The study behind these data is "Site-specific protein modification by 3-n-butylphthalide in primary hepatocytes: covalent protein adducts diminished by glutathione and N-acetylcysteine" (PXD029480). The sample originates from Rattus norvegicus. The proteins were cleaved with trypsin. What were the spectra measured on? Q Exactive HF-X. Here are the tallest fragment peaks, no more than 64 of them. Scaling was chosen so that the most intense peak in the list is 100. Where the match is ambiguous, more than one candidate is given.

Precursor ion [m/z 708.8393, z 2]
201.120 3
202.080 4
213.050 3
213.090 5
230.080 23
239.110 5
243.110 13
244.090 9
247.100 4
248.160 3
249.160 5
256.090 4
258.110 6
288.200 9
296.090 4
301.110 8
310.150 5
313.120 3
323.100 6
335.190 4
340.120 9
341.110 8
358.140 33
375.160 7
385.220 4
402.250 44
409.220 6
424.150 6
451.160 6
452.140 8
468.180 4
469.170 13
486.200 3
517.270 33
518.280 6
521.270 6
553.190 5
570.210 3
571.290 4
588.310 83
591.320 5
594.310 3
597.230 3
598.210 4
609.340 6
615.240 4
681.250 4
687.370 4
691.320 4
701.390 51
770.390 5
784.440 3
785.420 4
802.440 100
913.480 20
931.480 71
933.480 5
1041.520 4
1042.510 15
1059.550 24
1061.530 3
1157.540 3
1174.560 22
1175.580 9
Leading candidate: GANDQETLADNIR [high, 99%]
Mods: none
Molecular formula: C56H93N19O24
Mass error: -0.0 ppm
Share of listed intensity explained: 75%
Bonds covered: 9 of 12
Source protein: 2-Hydroxyacid oxidase 1 (Hao1, B0BNF9)
Location: 30-42
Observed mass: 1415.664 Da
Stretches of unproven order: G1-N3, I12-R13
Explained peaks: y2 = 288.200; y3 = 402.250; y4 = 517.270; y5 = 588.310; y6 = 701.390; y7 = 802.440; y8 = 931.480; y9 = 1059.550; y10 = 1174.560; b3 = 243.110; b4 = 358.140; b5 = 486.200; b6 = 615.240; y3-NH3 = 385.220; y5-NH3 = 571.290; y7-H2O = 784.440; y7-NH3 = 785.420; y8-H2O = 913.480; y9-H2O = 1041.520; y9-NH3 = 1042.510; y9-H2O^2 = 521.270; y10-NH3 = 1157.540; b4-H2O = 340.120; b4-NH3 = 341.110; b5-H2O = 468.180; b5-NH3 = 469.170; b6-H2O = 597.230; b6-NH3 = 598.210; QE internal = 258.110